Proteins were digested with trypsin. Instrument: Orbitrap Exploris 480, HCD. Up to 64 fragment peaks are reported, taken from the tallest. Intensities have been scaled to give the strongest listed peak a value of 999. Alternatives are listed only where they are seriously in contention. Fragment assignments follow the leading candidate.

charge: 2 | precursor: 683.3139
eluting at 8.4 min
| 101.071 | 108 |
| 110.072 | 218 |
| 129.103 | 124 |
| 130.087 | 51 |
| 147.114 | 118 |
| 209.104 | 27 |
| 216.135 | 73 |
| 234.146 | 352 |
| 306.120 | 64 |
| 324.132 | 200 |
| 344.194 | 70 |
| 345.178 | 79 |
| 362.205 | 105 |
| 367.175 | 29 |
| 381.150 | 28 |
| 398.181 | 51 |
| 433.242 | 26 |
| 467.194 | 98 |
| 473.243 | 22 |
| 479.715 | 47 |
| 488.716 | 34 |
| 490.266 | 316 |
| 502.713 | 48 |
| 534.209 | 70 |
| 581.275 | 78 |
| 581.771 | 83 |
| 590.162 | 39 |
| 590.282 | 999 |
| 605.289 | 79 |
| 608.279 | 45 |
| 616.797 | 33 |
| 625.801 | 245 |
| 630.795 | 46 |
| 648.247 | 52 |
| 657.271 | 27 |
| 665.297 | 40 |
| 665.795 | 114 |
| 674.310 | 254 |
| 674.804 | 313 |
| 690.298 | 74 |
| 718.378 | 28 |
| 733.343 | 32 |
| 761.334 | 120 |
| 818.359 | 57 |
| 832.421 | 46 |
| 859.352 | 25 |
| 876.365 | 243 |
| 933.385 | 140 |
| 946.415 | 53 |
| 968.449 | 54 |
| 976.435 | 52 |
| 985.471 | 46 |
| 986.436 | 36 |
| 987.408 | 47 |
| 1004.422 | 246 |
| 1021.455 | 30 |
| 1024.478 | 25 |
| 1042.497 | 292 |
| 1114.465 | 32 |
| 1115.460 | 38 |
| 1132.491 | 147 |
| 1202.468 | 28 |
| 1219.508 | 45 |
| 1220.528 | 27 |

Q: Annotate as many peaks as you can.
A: [(101.071, "imm. Q"), (110.072, "imm. H"), (129.103, "y1-H2O"), (130.087, "y1-NH3"), (147.114, "y1"), (209.104, "int AH"), (216.135, "y2-H2O"), (234.146, "y2"), (306.120, "b3-H2O"), (324.132, "b3"), (344.194, "y3-H2O"), (345.178, "y3-NH3"), (362.205, "y3"), (381.150, "b4"), (433.242, "y4"), (467.194, "b9++"), (473.243, "y5-NH3"), (490.266, "y5"), (502.713, "b10++"), (534.209, "b5"), (581.275, "y11-H2O++"), (581.771, "y11-NH3++"), (590.282, "y11++"), (605.289, "y6"), (616.797, "y12-H2O++"), (625.801, "y12++"), (648.247, "b6"), (674.310, "precursor-H2O++"), (674.804, "precursor-NH3++"), (718.378, "y7"), (733.343, "a7"), (761.334, "b7"), (832.421, "y8"), (876.365, "b8"), (933.385, "b9"), (968.449, "y9-NH3"), (985.471, "y9"), (987.408, "b10-NH3"), (1004.422, "b10"), (1024.478, "y10-H2O"), (1042.497, "y10"), (1114.465, "b11-H2O"), (1115.460, "b11-NH3"), (1132.491, "b11"), (1219.508, "b12")]

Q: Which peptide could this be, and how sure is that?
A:
* DAHGH[+15.9949]NLDGAQSK - probable, 90%

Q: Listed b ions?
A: b3, b4, b5, b6, b7, b8, b9, b10, b11 and b12.